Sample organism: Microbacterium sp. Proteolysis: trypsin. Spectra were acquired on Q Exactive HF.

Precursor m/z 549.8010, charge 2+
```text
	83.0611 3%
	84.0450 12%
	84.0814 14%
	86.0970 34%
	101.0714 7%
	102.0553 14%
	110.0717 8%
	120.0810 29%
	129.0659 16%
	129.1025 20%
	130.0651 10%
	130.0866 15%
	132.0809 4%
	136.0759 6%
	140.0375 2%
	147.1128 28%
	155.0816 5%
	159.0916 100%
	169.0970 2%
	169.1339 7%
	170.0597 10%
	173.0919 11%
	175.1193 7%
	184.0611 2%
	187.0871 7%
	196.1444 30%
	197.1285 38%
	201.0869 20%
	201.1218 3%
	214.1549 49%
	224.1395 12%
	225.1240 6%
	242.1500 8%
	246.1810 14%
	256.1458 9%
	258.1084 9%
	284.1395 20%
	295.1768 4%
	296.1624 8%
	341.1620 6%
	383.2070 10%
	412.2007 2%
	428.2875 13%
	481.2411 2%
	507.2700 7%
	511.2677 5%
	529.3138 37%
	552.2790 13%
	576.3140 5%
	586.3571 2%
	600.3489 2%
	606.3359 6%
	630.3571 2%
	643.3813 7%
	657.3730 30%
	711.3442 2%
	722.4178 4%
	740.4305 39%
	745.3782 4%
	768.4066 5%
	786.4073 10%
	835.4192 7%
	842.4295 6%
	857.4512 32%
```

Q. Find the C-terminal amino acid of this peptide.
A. Residue: lysine (K).

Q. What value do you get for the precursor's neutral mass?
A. First m/z − 1.00728, then × 2: 1097.587 Da.

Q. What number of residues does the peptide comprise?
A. 10 residues.

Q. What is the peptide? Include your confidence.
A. QIAEGAPWVK
Confidence: 0.99

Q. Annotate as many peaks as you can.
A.
* 147.1128 = y1
* 246.1810 = y2
* 529.3138 = y4
* 600.3489 = y5
* 657.3730 = y6
* 786.4073 = y7
* 857.4512 = y8
* 242.1500 = b2
* 129.1025 = y1-H2O
* 130.0866 = y1-NH3
* 768.4066 = y7-H2O
* 224.1395 = b2-H2O
* 225.1240 = b2-NH3
* 295.1768 = b3-H2O
* 296.1624 = b3-NH3
* 481.2411 = b5-H2O
* 552.2790 = b6-H2O
* 101.0714 = a1
* 214.1549 = a2
* 129.0659 = int. GA
* 169.0970 = int. AP
* 173.0919 = int. AE-CO
* 201.0869 = int. AE
* 256.1458 = int. PW-CO
* 258.1084 = int. AEG
* 284.1395 = int. PW
* 383.2070 = int. PWV
* 412.2007 = int. GAPW
* 84.0450 = imm. E-H2O
* 84.0814 = imm. K-NH3
* 86.0970 = imm. L/I
* 102.0553 = imm. E
* 159.0916 = imm. W

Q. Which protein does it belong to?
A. Phosphoenolpyruvate carboxykinase [GTP] (pckG, A0AAJ5SK89, Microbacterium maritypicum), residues 184 to 193 (not unique: other genes encoding it, 1).

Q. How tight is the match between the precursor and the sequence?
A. The m/z should be 549.8007 in theory, so the error is +0.5 ppm.